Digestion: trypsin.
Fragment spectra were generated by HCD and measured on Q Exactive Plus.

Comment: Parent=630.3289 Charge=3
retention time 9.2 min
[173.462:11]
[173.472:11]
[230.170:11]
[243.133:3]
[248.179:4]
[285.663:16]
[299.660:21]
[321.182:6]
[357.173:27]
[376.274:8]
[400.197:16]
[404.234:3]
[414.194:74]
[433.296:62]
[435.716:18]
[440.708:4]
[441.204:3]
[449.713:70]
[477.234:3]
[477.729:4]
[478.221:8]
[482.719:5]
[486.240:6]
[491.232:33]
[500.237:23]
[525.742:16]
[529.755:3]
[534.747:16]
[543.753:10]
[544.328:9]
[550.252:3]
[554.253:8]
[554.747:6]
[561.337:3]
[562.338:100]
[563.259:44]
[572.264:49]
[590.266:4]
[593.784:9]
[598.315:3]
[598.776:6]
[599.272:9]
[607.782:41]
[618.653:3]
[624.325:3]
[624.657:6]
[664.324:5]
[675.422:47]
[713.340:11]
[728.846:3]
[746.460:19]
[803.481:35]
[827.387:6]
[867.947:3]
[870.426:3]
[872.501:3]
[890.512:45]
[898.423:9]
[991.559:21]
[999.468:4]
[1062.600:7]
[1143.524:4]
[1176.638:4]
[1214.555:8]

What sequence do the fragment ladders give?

The precursor's neutral mass is 1887.965 Da, given m/z 630.3289 and charge 3+.

Reading the y ions from the C-terminus, with water plus a proton (19.018) as the start:
y1 376.274: +357.256 = K(+229.16)
y2 433.296: +57.022 = G
y3 562.338: +129.042 = E
y4 675.422: +113.084 = L/I
y5 746.460: +71.038 = A
y6 803.481: +57.021 = G
y7 890.512: +87.031 = S
y8 991.559: +101.047 = T
y9 1062.600: +71.041 = A
y10 1176.638: +114.038 = N
The gap from the last y ion to the whole peptide (MH+) is 712.33, which corresponds to an unresolved gap

From the N-terminus, the b series, with one proton (1.007) as its origin:
b2 404.234: +403.227 = maybe S + S, after taking off the terminal +229.16
b3 598.315: +194.081 = H(+57.02)
b4 713.340: +115.025 = D
b5 827.387: +114.047 = N
b6 898.423: +71.036 = A
b7 999.468: +101.045 = T
b9 1143.524: +144.056 = a gap, perhaps G + S
b10 1214.555: +71.031 = A

So far the sequence reads (403.227 Da)H(+57.02)DNATSGALEGK(+229.16), with masses in place of the unread parts. L = Leu or Ile.

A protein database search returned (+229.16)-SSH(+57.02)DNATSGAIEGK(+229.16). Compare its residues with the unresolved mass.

403.227: (+229.16)-SS, 403.227 by calculation
Calculated mass 1887.969 Da; observed 1887.965 Da.

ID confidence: high, 90%
Fragment annotation:
- 562.338: y3+
- 414.194: b5++
- 449.713: b6++
- 433.296: y2+
- 572.264: b9++
- 675.422: y4+
- 890.512: y7+
- 563.259: b9-H2O++
- 607.782: b10++
- 803.481: y6+
- 491.232: b7-H2O++
- 357.173: b4++
- 500.237: b7++
- 991.559: y8+
- 299.660: b3++
- 746.460: y5+
- 534.747: b8-H2O++
- 713.340: b4+
- 230.170: intact tag
- 543.753: b8++
- 544.328: y3-H2O+
- 599.272: b10-NH3++
- 898.423: b6+
- 1214.555: b10+
- 376.274: y1+
- 1062.600: y9+
- 598.776: b10-H2O++
- 624.657: parent-NH3+++
- 827.387: b5+
- 664.324: b11++
- 440.708: b6-H2O++
- 999.468: b7+
- 1143.524: b9+
- 1176.638: y10+
- 243.133: int IE
- 728.846: b12++
- 441.204: b6-NH3++
- 872.501: y7-H2O+
- 598.315: b3+
- 404.234: b2+
- 624.325: parent-H2O+++
- 870.426: a6+